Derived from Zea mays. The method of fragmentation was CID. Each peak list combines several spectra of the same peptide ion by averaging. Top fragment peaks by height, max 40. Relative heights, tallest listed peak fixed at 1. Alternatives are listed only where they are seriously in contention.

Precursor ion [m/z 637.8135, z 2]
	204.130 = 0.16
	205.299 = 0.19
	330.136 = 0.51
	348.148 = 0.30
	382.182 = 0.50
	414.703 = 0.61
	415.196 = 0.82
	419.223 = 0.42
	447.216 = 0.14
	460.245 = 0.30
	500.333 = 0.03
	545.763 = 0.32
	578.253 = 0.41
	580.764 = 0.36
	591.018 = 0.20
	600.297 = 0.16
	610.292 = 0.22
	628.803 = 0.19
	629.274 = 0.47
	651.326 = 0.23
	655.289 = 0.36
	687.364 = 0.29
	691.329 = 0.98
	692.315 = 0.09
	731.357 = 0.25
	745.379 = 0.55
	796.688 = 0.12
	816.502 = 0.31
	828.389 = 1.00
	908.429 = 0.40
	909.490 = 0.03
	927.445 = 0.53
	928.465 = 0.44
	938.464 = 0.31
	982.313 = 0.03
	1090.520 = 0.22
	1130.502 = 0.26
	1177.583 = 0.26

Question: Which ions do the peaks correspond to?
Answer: 204.130 y_2, 578.253 y_5, 691.329 y_6, 927.445 y_8, 1090.520 y_9, 545.763 y_9^2, 348.148 b_3, 447.216 b_4, 828.389 b_7, 414.703 b_7^2, 580.764 y_10-NH3^2, 330.136 b_3-H2O, 419.223 a_4, 628.803 precursor-H2O^2, 629.274 precursor-NH3^2, 382.182 internal HIM

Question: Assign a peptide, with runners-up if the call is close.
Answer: PSYVHIMENGK, 0.99

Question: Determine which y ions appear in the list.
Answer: y2, y5, y6, y8 and y9.

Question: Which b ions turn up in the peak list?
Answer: b3, b4 and b7.

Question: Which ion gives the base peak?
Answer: Assignment for m/z 828.389: b_7, i.e. the first 7 residues (PSYVHIM), charge 1+.